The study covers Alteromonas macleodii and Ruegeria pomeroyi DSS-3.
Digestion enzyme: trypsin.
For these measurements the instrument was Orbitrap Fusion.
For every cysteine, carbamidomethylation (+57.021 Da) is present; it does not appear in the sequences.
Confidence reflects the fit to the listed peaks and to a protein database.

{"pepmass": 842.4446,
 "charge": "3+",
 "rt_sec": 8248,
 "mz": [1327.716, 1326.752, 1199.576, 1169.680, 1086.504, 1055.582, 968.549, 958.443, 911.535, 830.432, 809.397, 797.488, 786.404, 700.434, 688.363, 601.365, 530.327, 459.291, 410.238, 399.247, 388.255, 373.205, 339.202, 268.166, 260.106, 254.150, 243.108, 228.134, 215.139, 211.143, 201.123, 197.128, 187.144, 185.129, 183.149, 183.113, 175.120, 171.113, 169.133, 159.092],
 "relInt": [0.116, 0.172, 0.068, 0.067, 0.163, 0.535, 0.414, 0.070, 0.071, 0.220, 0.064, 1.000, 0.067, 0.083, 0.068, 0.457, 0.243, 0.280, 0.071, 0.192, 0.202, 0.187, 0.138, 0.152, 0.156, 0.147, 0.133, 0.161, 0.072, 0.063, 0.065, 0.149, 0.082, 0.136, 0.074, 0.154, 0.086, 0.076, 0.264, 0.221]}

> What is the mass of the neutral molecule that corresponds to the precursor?
(m/z − 1.00728) × 3 = 2524.312 Da.

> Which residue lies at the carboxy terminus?
Lysine (K)

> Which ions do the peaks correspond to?
y4 388.255, y5 +A 459.291, y6 +A 530.327, y7 +A 601.365, y8 +V 700.434, y9 +P 797.488, y9(2+) 399.247, y10 +N 911.535, y11 +G 968.549, y12 +S 1055.582, b3 +GAV 228.134, b10 958.443, b11 +Q 1086.504, b12 +L 1199.576, b9-H2O 809.397, int(PV-CO) 169.133, int(AV) 171.113, int(LS-H2O) 183.113, int(TL-CO) 187.144, int(PV) 197.128, int(LS) 201.123, int(TL) 215.139, int(MQ) 260.106, int(PVA) 268.166, int(PVAA) 339.202, int(PVAAA) 410.238, imm(W) 159.092

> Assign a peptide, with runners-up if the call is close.
GAVGGEGWLMQLGTLSGNPVAAAAGLK
Match probability: 99%

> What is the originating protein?
Glutamate-1-semialdehyde 2,1-aminomutase (hemL, Q5LT17, Ruegeria pomeroyi), residues 284 to 310.

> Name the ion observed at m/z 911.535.
m/z 911.535: y10, the last 10 residues (NPVAAAAGLK), charge 1+.

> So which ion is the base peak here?
Assignment for m/z 797.488: y9, i.e. the last 9 residues (PVAAAAGLK), charge 1+.